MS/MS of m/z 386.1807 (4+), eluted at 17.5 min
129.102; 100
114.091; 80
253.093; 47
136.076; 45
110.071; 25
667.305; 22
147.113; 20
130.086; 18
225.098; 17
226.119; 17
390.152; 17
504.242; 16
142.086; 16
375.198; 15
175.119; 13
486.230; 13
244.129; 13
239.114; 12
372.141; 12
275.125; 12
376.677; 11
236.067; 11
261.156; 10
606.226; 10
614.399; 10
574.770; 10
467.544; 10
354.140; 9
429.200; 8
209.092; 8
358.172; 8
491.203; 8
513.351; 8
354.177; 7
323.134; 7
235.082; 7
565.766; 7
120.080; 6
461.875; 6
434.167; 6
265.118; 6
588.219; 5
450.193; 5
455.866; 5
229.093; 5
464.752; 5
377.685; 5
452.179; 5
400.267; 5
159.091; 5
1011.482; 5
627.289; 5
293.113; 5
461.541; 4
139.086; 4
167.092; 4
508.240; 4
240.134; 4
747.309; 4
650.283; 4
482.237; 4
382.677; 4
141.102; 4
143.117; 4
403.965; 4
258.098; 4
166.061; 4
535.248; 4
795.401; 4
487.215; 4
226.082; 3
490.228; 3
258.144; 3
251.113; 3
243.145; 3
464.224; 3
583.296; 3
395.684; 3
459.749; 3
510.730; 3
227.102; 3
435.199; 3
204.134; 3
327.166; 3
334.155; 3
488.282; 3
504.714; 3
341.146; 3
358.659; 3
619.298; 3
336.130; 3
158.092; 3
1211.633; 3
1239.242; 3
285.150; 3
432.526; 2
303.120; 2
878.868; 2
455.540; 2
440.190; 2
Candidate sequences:
- [Acetyl]-VDHHTDKYENNK (confidence 99%)
Modified residues: acetylation on the N-terminus
Elemental formula: C65H96N20O24
Theoretical neutral mass: 1540.6906 Da
Bond coverage: 10 of 11
Source protein: Coagulation factor XIII A chain (F13A1, P00488)
Residues: 63-74
Neutral mass: 1540.694 Da
Stretches of unproven order: T5-D6
Fragment matches:
129.102  y1-H2O
114.091  a1
136.076  imm Y
110.071  imm H
667.305  y5
147.113  y1
130.086  y1-NH3
390.152  int DHH
504.242  y4
142.086  b1
375.198  y3
486.230  y4-H2O
244.129  y2-NH3
261.156  y2
574.770  y9(2+)
467.544  y11(3+)
354.140  int HTD
429.200  y10(3+)
358.172  y3-NH3
491.203  int DHHT
565.766  y9-H2O(2+)
1011.482  y8
508.240  int TDKY
747.309  b6
650.283  y5-NH3
482.237  int HTDK
535.248  int KYEN
795.401  y6
487.215  y4-NH3
243.145  y2-H2O
510.730  b8-H2O(2+)
334.155  y5(2+)
336.130  int HTD-H2O

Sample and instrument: Sample: Homo sapiens. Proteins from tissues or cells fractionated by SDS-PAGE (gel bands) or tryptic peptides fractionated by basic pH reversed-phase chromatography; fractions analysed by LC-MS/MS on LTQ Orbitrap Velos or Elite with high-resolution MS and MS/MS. Recorded for this sample: clinical group: histologically normal; time: adult; material: platelets; extract: SDS-PAGE gel protein fractionation; method: gel fractionation, LTQ Orbitrap Elite; fraction: 07. Protease: trypsin. Frag. method: HCD.